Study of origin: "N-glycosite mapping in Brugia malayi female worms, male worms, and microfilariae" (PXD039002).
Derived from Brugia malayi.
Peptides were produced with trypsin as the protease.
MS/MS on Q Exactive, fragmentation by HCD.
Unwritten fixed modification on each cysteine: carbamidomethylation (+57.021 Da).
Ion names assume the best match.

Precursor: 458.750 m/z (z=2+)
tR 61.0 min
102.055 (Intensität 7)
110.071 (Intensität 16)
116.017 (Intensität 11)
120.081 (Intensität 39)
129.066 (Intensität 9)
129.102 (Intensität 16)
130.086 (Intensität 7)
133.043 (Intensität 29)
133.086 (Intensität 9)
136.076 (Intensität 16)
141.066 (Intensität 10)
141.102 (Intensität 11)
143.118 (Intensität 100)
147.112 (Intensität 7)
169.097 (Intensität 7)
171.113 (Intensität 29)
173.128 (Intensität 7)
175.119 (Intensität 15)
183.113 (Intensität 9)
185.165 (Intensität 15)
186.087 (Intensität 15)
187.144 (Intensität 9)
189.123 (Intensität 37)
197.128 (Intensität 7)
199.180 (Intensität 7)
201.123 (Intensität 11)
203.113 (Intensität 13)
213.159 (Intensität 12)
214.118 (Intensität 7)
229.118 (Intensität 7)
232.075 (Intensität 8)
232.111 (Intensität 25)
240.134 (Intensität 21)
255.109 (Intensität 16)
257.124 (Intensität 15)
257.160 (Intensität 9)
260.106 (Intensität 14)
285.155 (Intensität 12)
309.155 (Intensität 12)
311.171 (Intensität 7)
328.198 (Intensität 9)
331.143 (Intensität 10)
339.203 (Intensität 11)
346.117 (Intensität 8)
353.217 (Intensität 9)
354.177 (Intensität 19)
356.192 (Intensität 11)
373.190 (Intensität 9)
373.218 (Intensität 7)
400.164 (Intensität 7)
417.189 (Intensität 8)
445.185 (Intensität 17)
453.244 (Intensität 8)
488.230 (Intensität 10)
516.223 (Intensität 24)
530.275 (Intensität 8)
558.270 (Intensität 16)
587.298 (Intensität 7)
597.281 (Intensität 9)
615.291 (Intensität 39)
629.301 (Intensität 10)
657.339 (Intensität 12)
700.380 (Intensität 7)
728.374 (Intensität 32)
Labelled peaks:
y2+: 189.123
b2+: 171.113
b4+: 285.155
b5+: 356.192
b6+: 516.223
b7+: 615.291
b8+: 728.374
b7-H2O+: 597.281
a2+: 143.118
a4+: 257.160
a5+: 328.198
a6+: 488.230
a7+: 587.298
a8+: 700.380
internal GGA: 186.087
internal VGG: 214.118
internal ACV: 331.143
internal GGAC: 346.117
internal CVL: 373.190
Imm-C(cam): 133.043
Peptide candidates:
* AVGGACVLVA | confident
Calculated monoisotopic mass: 915.4848 Da | Matched intensity: 44% | Bonds covered: 6 of 9